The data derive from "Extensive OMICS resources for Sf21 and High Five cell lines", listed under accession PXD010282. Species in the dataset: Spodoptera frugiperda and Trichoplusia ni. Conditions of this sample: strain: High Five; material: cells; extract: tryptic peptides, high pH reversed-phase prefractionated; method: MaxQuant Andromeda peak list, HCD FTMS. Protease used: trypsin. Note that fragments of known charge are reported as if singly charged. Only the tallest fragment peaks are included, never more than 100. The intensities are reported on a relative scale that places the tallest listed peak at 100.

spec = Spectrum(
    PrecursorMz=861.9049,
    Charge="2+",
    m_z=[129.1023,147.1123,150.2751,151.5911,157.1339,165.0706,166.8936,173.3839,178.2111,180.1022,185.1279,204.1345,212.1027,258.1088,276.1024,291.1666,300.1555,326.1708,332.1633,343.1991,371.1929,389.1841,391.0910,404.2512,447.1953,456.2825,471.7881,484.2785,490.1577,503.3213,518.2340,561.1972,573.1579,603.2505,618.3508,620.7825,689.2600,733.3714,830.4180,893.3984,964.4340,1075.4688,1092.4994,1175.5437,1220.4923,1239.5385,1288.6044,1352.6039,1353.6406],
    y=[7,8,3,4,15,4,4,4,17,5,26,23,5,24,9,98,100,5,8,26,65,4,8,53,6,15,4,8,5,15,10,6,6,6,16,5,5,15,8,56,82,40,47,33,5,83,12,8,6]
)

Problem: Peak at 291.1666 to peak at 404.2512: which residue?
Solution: Gap: 113.0846 | Match: leucine or isoleucine (L/I) | Residue mass: 113.0841

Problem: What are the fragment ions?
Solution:
ion	m/z
y1 +K	147.1123
y2 +G	204.1345
y3 +S	291.1666
y4 +I	404.2512
y5 +V	503.3213
y6 +D	618.3508
y7 +D	733.3714
y8 +C[Carbamidomethyl]	893.3984
y9 +A	964.4340
y10 +Q	1092.4994
y11 +M[Oxidation]	1239.5385
y12 +I	1352.6039
b2 +IA	185.1279
b3 +D	300.1555
b4 +A	371.1929
b5 +I	484.2785
b8 +M[Oxidation]QA	830.4180
b11 +C[Carbamidomethyl]DD	1220.4923
y1-H2O	129.1023
y10-NH3	1075.4688
y11-CH4SO	1175.5437
a2	157.1339
a4	343.1991
a5	456.2825
int. ADA	258.1088
int. M[Oxidation]Q	276.1024
int. AIM[Oxidation]	332.1633
int. IM[Oxidation]Q	389.1841
int. C[Carbamidomethyl]DD	391.0910
int. C[Carbamidomethyl]DDV	490.1577

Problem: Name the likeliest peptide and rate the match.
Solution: IADAIM[Oxidation]QAC[Carbamidomethyl]DDVISGK (prob. 99%)

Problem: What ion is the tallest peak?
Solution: What appears at m/z 300.1555 is b3, namely the first 3 residues (IAD), charge 1+.

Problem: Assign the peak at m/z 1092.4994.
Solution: m/z 1092.4994 = y10; the last 10 residues (QACDDVISGK), charge 1+.